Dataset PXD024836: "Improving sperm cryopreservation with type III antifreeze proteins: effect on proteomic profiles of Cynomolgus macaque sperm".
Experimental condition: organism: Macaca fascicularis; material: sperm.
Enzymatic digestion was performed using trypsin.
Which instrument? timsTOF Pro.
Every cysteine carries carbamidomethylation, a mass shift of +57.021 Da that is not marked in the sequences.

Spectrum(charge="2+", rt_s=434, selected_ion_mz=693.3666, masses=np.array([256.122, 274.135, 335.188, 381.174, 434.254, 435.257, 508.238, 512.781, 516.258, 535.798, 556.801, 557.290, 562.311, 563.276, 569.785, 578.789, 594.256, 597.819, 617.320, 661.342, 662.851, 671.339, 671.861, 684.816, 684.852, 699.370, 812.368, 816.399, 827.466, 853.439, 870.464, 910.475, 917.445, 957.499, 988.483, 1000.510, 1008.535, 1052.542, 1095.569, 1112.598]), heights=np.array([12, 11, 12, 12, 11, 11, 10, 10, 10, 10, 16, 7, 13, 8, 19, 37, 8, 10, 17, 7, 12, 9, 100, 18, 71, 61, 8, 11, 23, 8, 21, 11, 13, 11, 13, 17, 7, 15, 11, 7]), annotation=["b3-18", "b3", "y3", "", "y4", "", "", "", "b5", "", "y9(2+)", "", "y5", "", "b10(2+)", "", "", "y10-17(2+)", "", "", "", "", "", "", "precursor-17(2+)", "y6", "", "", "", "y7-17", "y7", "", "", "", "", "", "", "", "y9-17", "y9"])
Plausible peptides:
1. SSVLEK[Carbamyl]HQVSTK (prob. 0.90)
Mods: carbamylation on K6; Monoisotopic mass: 1384.7310 Da; Backbone bonds with an ion: 7 of 11; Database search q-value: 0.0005; Precursor neutral mass: 1384.719 Da